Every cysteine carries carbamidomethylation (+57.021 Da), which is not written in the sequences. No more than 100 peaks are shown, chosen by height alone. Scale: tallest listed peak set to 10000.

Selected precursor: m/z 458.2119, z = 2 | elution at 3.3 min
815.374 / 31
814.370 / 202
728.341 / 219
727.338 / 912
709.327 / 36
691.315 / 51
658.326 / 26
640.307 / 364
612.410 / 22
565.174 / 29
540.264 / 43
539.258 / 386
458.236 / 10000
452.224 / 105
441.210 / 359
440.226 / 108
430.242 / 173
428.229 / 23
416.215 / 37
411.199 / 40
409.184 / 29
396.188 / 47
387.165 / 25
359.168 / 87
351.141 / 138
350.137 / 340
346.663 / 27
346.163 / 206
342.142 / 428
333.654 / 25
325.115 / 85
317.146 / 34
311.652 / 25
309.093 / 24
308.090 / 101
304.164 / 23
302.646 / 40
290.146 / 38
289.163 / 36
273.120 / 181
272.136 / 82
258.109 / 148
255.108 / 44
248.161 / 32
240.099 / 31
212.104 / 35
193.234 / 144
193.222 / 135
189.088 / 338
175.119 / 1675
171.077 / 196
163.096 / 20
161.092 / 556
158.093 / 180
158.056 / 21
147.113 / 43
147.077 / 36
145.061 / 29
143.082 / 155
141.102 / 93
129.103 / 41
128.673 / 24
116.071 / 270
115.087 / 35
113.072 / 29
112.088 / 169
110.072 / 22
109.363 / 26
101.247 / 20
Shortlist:
  TSSTSYNR (prob. 0.99)
Modifications: none; Monoisotopic mass: 914.4094 Da; Explained intensity: 29%; Bond coverage: 7 of 7; Organism: Homo sapiens; Observed mass: 914.409 Da; Stretches of unproven order: none
Peak identities:
112.09  immonium R-NH3
158.09  y1-NH3
161.09  a2
171.08  b2-H2O
175.12  y1
189.09  b2
258.11  b3-H2O
272.14  y2-NH3
289.16  y2
311.65  y5-H2O^2
452.22  y3
539.26  y4
540.26  y4+i
640.31  y5
709.33  y6-H2O
727.34  y6
728.34  y6+i
814.37  y7
815.37  y7+i

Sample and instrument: Species of origin: Homo sapiens. Conditions of this sample: material: blood plasma; clinical group: obesity; extract: undepleted plasma digest. Fragmentation by HCD.